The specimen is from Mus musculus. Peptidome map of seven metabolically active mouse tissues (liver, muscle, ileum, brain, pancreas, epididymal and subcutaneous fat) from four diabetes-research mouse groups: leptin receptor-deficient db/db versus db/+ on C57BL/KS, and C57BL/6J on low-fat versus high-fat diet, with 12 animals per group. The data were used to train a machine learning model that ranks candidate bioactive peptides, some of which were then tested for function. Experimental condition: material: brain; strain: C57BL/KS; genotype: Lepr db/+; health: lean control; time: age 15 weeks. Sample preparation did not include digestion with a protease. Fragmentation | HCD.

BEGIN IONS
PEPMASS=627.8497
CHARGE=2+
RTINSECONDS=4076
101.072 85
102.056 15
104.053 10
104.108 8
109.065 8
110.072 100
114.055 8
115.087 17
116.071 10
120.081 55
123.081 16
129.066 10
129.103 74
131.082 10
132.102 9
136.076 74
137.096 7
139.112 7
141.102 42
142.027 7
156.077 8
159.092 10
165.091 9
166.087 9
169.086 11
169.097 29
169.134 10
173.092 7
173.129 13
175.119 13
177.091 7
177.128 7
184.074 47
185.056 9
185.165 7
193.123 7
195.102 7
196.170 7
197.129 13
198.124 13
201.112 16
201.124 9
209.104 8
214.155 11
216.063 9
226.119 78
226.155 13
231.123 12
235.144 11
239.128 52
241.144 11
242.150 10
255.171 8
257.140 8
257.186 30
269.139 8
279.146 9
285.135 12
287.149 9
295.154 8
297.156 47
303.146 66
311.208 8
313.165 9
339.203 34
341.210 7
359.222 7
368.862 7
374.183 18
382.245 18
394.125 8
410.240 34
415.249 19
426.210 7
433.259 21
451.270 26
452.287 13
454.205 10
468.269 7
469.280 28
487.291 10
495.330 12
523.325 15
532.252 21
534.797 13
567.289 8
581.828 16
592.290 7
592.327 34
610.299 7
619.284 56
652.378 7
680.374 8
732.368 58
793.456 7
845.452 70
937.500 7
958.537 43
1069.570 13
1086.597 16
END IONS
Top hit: APQILLSGTAHF
P(correct): 0.99
Modified residues: none
Mass error: +6.4 ppm
Explained intensity: 47%
Bond coverage: 10 of 11
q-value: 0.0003
Protein match: Calsyntenin-3 (Clstn3, Q99JH7)
Position in protein: 640-651
Residues whose order the peaks leave open: G8-T9
Annotation: 110.07: imm. H; 101.07: imm. Q; 845.45: y8; 303.15: y2; 732.37: y7; 619.28: y6; 120.08: imm. F; 297.16: b3; 958.54: y9; 141.10: a2; 592.33: y11 2+; 410.24: b4; 339.20: internal PQI; 169.10: b2; 532.25: y5; 382.25: a4; 374.18: y3; 1086.60: y10; 523.33: b5; 534.80: y10-H2O 2+; 1069.57: y10-NH3; 452.29: internal PQIL; 495.33: a5; 285.14: y2-H2O; 279.15: b3-H2O; 166.09: y1